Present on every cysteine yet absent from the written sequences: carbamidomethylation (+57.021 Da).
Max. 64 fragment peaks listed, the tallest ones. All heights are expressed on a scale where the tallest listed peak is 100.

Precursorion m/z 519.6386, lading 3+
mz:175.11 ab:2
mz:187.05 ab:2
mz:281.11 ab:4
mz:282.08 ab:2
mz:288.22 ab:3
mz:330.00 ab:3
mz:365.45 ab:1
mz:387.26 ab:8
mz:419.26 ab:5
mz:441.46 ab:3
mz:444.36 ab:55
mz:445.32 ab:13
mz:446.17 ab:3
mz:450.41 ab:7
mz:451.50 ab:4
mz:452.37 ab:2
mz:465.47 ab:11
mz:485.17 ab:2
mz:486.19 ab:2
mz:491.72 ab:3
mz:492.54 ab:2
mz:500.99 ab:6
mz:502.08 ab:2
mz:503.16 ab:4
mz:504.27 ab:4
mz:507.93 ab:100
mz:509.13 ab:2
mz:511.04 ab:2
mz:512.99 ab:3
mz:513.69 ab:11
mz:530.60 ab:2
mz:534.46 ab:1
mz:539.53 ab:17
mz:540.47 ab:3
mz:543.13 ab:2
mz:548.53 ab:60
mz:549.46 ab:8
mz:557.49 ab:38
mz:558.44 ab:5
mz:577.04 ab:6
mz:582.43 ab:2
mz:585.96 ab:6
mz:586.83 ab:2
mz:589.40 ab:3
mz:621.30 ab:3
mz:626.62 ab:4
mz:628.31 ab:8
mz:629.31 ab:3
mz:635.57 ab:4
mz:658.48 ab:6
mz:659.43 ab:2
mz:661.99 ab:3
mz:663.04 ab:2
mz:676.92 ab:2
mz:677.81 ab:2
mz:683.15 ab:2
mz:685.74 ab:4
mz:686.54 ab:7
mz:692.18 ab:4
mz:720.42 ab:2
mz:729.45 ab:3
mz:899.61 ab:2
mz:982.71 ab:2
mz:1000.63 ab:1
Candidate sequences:
* GETQVLSIATLGVLR	confident, 99%
Modified residues: none | Monoisotopic mass: 1555.8934 Da | Matched intensity: 50% | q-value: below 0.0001 | From protein: Polyribonucleotide nucleotidyltransferase (pnp, A0AAC9QWQ6) | Position in protein: 342-356 | Precursor neutral mass: 1555.894 Da
Fragment ions:
  387.26 y3
  444.36 y4
  445.32 y4 isotope
  450.41 b9^2
  465.47 y9^2
  500.99 b10^2
  539.53 y5-18
  548.53 b11-18^2
  557.49 y5 or b11^2
  585.96 b12^2
  628.31 b6
  629.31 b6 isotope
  658.48 y6
  659.43 y6 isotope
  692.18 b14^2
  729.45 y7

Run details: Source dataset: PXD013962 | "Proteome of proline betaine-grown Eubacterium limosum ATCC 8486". Sample source (organism): Eubacterium limosum. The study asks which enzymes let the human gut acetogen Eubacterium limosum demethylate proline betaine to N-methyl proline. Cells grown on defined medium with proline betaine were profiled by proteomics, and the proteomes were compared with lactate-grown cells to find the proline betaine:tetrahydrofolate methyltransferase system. Recorded for this sample: strain: ATCC 8486; material: cells; medium: defined medium with 50 mM proline betaine; treatment: growth substrate proline betaine. The enzyme used for digestion was trypsin. Acquisition was done on Orbitrap Fusion. The fragment scans are low resolution (about ±0.5 m/z).